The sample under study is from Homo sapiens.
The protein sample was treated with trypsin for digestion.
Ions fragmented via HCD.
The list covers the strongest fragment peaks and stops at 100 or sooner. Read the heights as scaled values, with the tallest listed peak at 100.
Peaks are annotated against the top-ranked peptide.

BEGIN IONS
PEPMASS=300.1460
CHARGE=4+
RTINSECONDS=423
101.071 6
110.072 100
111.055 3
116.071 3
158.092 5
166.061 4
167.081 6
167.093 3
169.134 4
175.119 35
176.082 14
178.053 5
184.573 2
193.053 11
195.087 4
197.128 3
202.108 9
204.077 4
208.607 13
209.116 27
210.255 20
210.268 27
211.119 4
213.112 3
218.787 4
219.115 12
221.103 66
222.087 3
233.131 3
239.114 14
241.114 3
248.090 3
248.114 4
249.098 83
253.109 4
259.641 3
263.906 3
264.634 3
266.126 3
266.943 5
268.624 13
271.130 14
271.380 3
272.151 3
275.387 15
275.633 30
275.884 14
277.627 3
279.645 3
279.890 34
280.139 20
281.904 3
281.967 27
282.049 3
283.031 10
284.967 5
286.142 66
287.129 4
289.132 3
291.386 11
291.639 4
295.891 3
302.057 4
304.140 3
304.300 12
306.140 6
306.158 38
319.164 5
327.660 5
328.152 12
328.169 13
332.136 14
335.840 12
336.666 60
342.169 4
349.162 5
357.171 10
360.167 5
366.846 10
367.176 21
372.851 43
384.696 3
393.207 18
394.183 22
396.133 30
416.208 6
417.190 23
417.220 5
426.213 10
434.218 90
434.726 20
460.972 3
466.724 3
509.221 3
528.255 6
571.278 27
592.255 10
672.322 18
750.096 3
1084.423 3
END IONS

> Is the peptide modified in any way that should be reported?
Yes. Mods: oxidation on M3.

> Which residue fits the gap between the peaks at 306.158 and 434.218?
The gap equals 128.060 and corresponds to glutamine (Q), which has a residue mass of 128.059.

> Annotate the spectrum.
mz,ion
110.072,imm H
434.218,y3
249.098,b2-NH3
221.103,internal-TH-H2O
286.142,y4^2+
336.666,y5^2+
306.158,y2
175.119,y1
396.133,b3-NH3
571.278,y4
417.190,y3-NH3
434.726,y7-CH4SO^2+
672.322,y5
393.207,y6^2+
239.114,internal-TH
328.152,y5-NH3^2+
357.171,y8^3+
101.071,a1
416.208,y3-H2O
327.660,y5-H2O^2+
349.162,b3-CH4SO
158.092,y1-NH3
248.114,b2-H2O
211.119,internal-TH-CO
289.132,y2-NH3
509.221,b4-NH3
466.724,y7^2+
277.627,y4-NH3^2+
295.891,p-NH3^4+
266.126,b2
384.696,y6-NH3^2+

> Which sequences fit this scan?
QHM[Oxidation]LTHQMR
Confidence: 0.99